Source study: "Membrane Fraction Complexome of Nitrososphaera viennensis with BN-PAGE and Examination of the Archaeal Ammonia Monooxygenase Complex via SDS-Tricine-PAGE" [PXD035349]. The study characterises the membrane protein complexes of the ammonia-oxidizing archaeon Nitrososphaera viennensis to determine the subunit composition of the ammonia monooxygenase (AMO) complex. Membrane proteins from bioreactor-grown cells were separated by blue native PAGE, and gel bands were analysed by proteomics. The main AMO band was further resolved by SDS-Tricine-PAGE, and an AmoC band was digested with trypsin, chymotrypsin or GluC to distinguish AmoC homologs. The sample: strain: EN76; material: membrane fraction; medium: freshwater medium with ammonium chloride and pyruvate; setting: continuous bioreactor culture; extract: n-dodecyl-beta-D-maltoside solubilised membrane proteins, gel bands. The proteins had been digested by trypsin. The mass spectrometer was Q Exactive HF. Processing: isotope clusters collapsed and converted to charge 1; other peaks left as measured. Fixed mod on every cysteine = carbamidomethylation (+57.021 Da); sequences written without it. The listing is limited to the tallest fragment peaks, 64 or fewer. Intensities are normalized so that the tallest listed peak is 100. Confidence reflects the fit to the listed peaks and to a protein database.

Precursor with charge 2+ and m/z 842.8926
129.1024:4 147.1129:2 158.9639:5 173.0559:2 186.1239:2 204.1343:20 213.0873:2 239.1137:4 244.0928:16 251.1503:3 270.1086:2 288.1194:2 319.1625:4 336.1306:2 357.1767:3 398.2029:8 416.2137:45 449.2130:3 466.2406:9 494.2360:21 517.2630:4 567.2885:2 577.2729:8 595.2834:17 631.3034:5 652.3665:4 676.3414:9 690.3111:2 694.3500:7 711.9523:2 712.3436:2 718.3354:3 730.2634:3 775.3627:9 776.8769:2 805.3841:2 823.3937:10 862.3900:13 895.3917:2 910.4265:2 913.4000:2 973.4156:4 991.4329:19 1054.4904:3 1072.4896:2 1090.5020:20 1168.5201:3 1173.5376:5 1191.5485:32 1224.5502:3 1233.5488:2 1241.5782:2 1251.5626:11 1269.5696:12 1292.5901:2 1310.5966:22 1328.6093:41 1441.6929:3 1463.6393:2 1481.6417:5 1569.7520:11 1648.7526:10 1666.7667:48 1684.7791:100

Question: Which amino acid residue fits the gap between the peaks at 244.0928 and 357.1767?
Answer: Peak-to-peak difference 113.0839; matches leucine or isoleucine (L/I), residue mass 113.0841.

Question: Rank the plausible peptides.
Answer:
  DGALHTVESGSGGTPDGK 99%

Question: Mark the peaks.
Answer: 129.1024 is y1-18, 147.1129 is y1, 173.0559 is b2, 186.1239 is y2-18, 204.1343 is y2, 213.0873 is internal PD, 239.1137 is internal HT, 244.0928 is b3, 251.1503 is internal LH, 270.1086 is internal PDG, 319.1625 is y3, 357.1767 is b4, 398.2029 is y4-18, 416.2137 is y4, 466.2406 is a5, 494.2360 is b5, 517.2630 is y5, 567.2885 is a6, 577.2729 is b6-18, 595.2834 is b6, 631.3034 is y7, 676.3414 is b7-18, 694.3500 is b7, 712.3436 is y15-18(2+), 718.3354 is y8, 775.3627 is y9, 805.3841 is b8-18, 823.3937 is b8, 862.3900 is y10, 910.4265 is b9, 973.4156 is y11-18, 991.4329 is y11, 1072.4896 is y12-18, 1090.5020 is y12, 1168.5201 is b13, 1173.5376 is y13-18, 1191.5485 is y13, 1241.5782 is a14, 1251.5626 is b14-18, 1269.5696 is b14, 1310.5966 is y14-18, 1328.6093 is y14, 1441.6929 is y15, 1463.6393 is b16-18, 1481.6417 is b16, 1569.7520 is y17, 1684.7791 is precursor

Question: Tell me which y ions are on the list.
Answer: y1, y2, y3, y4, y5, y7, y8, y9, y10, y11, y12, y13, y14, y15 and y17.

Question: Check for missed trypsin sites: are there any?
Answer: Missed sites: 0.

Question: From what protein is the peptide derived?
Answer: Putative Copper binding protein, plastocyanin/azurin family (NVIE_014370, A0A060HJH3), residues 66 to 83.